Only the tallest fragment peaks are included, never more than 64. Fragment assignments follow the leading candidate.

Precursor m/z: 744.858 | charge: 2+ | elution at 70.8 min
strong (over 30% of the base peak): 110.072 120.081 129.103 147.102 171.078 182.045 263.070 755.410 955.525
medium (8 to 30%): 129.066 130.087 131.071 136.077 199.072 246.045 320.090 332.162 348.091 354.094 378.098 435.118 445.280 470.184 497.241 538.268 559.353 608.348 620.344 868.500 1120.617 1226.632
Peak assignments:
m/z 445.280: y4+
m/z 608.348: y5+ +Y
m/z 755.410: y6+ +F
m/z 868.500: y7+ +I
m/z 955.525: y8+ +S
m/z 1226.632: y11+ +DGV
m/z 263.070: b2+ +DM(ox)
m/z 378.098: b3+ +D
m/z 435.118: b4+ +G
m/z 129.103: y1-H2O+
m/z 130.087: y1-NH3+
m/z 199.072: b2-CH4SO+
m/z 320.090: M(ox)DG internal
m/z 538.268: IFYN internal
m/z 120.081: imm. F
m/z 136.077: imm. Y
Hits:
1. DM(ox)DGVSIFYNLAK [99%]
Explained intensity: 57%
Protein match: RNA exonuclease NGL1 (NGL1, Q08213)
Position in protein: 118-130
Measured neutral mass: 1487.701 Da

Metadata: The biological material was derived from Saccharomyces cerevisiae. Recorded for this sample: material: mitochondria; genotype: wild type; method: Orbitrap Exploris 480, DDA positive mode. Protease: trypsin. The fragments were produced by HCD.